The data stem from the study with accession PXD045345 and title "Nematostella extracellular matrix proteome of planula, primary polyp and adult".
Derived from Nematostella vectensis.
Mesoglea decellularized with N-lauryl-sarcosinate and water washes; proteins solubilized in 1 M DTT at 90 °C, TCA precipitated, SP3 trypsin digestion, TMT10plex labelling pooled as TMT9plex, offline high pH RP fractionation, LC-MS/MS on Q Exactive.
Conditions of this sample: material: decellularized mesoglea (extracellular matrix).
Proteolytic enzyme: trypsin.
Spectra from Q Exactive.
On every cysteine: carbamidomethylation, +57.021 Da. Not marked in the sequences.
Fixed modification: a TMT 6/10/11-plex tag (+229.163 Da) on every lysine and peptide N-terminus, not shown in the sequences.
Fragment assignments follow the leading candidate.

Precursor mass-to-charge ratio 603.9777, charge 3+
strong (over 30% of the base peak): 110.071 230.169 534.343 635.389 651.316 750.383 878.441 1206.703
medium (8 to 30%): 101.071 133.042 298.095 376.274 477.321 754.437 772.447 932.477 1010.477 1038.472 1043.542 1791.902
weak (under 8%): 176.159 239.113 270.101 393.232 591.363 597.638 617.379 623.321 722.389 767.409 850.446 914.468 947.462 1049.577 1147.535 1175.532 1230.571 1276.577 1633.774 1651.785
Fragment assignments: {"Imm-H": 110.071, "y3": 534.343, "y4": 635.389, "b3": 651.316, "b4": 750.383, "b5": 878.441, "cleaved tag": 230.169, "Imm-C(cam)": 133.042, "y5-18": 754.437, "b6": 1038.472, "y1": 376.274, "y5": 772.447, "Imm-Q": 101.071, "y2": 477.321, "a6": 1010.477, "int(CH)": 298.095, "y6": 932.477, "a7": 1147.535, "y4-18": 617.379, "a5": 850.446, "a4": 722.389, "int(CH-28)": 270.101, "b1": 393.232, "y6-18": 914.468, "b8": 1276.577, "a3": 623.321, "int(HT)": 239.113, "b7": 1175.532}
Call: YEEVQCHTGTK 0.99
Modifications: only the fixed ones
Formula: C72[13C]8H126N18[15N]2O25S
Monoisotopic mass: 1808.9133 Da
Mass error: -1.1 ppm
Intensity explained: 83%
Backbone bonds with an ion: 9 of 10
Neutral mass: 1808.911 Da